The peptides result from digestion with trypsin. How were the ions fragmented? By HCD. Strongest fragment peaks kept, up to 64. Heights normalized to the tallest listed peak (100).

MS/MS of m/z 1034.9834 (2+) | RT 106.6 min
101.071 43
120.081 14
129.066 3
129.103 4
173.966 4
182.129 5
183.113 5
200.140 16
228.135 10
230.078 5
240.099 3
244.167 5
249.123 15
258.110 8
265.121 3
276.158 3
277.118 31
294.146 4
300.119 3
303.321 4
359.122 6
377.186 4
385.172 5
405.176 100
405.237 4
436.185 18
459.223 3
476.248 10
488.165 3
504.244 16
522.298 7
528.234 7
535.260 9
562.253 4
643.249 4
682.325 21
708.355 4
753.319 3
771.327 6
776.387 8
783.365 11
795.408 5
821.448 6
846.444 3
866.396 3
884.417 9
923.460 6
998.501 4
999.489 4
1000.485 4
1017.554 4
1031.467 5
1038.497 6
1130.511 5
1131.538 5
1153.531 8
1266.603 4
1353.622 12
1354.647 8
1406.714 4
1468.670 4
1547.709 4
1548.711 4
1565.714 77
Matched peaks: [(276.16, "y2 +EK"), (436.19, "y3 +C(cam)"), (535.26, "y4 +V"), (682.33, "y5 +F"), (795.41, "y6 +I"), (923.46, "y7 +Q"), (1038.50, "y8 +D"), (1153.53, "y9 +D"), (1266.60, "y10 +L"), (1353.62, "y11 +S"), (1468.67, "y12 +D"), (1565.71, "y13 +P"), (783.37, "y13^2"), (277.12, "b2 +FE"), (405.18, "b3 +Q"), (504.24, "b4 +V"), (1031.47, "b9"), (129.10, "y1-H2O"), (1547.71, "y13-H2O"), (1548.71, "y13-NH3"), (249.12, "a2"), (377.19, "a3"), (476.25, "a4"), (200.14, "QV-CO internal"), (228.14, "QV internal"), (240.10, "EQ-H2O internal"), (258.11, "EQ internal"), (300.12, "PDS internal"), (359.12, "DDQ internal"), (528.23, "PDSLD internal"), (101.07, "imm Q"), (120.08, "imm F")]
First choice: FEQVPDSLDDQIFVC(cam)EK - 99%
Modifications: carbamidomethylation on C15
Theoretical neutral mass: 2067.9459 Da
Mass error: +3.1 ppm
Bonds covered: 14 of 16
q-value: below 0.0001